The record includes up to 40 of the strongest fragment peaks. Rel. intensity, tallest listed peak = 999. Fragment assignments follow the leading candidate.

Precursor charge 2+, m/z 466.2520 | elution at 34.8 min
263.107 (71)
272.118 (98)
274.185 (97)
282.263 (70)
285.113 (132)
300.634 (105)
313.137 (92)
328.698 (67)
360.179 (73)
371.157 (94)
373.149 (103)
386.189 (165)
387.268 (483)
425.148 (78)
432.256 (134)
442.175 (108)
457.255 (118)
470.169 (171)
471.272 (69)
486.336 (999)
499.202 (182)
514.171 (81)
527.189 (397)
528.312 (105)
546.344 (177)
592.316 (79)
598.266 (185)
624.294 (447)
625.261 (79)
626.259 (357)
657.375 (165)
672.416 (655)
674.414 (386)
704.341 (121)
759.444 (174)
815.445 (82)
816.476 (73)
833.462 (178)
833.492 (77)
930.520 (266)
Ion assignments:
y2 +VR: 274.185
y3 +L: 387.268
y4 +V: 486.336
y5 +W: 672.416
y6 +S: 759.444
y7 +G: 816.476
Top candidate: DGSWVLVR (0.99)
Mods: none
Precursor mass error: -3.1 ppm
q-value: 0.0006
Specificity: one end was not made by the enzyme

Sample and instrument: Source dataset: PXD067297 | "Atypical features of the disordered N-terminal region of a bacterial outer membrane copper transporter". Organism: Caulobacter vibrioides NA1000. Sample details: strain: NA1000; medium: PYE. Protease used: trypsin. Measured on timsTOF Pro.